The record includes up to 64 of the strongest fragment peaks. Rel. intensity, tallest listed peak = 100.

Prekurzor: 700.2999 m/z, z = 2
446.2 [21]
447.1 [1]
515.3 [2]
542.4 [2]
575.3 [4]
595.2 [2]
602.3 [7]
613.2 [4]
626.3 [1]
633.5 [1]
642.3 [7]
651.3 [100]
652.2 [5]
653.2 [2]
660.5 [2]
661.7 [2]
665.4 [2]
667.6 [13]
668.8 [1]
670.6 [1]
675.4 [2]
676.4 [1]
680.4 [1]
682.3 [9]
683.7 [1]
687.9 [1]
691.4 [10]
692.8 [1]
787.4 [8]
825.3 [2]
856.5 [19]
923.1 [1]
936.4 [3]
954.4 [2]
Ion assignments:
446.2 → y4 or b2
515.3 → y5-H3PO4
575.3 → b3
613.2 → y5
651.3 → p-H3PO4++
691.4 → p-H2O++
787.4 → b5
856.5 → b6-H3PO4 or y8-H3PO4
Hits:
* [+229.1629]-TDEPDS[+79.9663]PSSR	55%
* [+229.1629]-TDEPDSPSS[+79.9663]R	20%
* [+229.1629]-TDEPDSPS[+79.9663]SR	15%
Too few site-determining ions to place the modification firmly.
Precursor neutral mass: 1398.585 Da

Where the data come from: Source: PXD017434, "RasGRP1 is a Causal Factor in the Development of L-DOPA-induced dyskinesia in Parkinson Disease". This sample is of Mus musculus origin. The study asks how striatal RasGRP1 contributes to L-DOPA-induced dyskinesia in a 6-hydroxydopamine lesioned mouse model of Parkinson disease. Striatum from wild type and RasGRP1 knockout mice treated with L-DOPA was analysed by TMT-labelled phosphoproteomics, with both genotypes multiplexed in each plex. Striatum lysed in RIPA, acetone precipitated, reduced/alkylated, trypsin digested, TMT labelled and pooled; phosphopeptides enriched with Fe-NTA; nanoLC on PepMap C18 (240 min gradient), Orbitrap Fusion SPS-MS3. Conditions of this sample: material: striatum; treatment: L-DOPA; extract: phosphopeptide enrichment (Fe-NTA). The digestion used trypsin. How were the spectra acquired? On Orbitrap Fusion, using CID. Expect fragment mass errors of up to 0.5 m/z.